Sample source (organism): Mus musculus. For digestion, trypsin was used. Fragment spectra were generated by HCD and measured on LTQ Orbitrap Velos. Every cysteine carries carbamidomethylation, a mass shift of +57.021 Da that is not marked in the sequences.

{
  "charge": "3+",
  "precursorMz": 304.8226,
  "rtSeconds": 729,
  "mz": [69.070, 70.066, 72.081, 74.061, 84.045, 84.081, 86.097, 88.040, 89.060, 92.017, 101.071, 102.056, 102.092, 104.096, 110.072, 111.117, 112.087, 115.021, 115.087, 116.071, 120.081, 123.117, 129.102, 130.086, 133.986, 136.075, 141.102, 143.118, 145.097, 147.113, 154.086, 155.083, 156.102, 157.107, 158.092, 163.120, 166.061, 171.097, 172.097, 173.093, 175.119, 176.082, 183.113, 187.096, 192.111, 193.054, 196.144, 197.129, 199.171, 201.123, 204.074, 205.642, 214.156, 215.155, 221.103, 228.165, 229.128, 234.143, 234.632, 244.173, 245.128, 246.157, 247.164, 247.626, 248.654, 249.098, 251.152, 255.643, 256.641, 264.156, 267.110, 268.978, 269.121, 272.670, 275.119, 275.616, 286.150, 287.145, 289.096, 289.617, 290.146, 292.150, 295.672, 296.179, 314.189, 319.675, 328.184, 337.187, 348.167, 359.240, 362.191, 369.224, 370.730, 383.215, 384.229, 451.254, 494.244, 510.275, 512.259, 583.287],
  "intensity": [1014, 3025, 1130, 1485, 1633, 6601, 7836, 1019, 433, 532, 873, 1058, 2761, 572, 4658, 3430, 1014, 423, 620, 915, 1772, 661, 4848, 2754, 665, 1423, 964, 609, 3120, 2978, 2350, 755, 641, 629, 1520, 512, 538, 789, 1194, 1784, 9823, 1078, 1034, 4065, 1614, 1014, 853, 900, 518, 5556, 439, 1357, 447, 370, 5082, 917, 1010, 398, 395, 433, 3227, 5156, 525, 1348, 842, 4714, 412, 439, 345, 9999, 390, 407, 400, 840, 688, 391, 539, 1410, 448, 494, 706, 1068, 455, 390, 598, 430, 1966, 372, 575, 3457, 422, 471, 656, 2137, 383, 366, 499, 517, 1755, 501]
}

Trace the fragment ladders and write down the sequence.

With a charge of 3+, the precursor at m/z 304.8226 amounts to 911.446 Da as a neutral molecule.

The y series is read from the C-terminus and starts from water plus a proton (19.018):
y1 175.119: +156.101 = R
y2 246.157: +71.038 = A
y3 383.215: +137.058 = H
y4 512.259: +129.044 = E
y5 583.287: +71.028 = A
Delta mass, final y ion to intact peptide (MH+): 329.17 = an unassigned stretch

Sequence with mass gaps: <gap 329.17>AEHAR.

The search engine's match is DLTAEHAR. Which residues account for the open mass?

329.17 Da is DLT, whose residues add up to 329.159.
The whole peptide comes to 911.446 Da, against 911.446 measured.

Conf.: near certain
Peak identities: 175.12 -> y1 | 86.10 -> imm L/I | 201.12 -> a2 | 246.16 -> y2 | 110.07 -> imm H | 383.22 -> y3 | 512.26 -> y4 | 84.05 -> imm E-H2O | 192.11 -> y3 2+ | 158.09 -> y1-NH3 | 74.06 -> imm T | 247.63 -> y4-H2O 2+ | 292.15 -> y5 2+ | 102.06 -> imm E | 88.04 -> a1 | 112.09 -> imm R-NH3 | 229.13 -> y2-NH3 | 157.11 -> y1-H2O | 583.29 -> y5 | 494.24 -> y4-H2O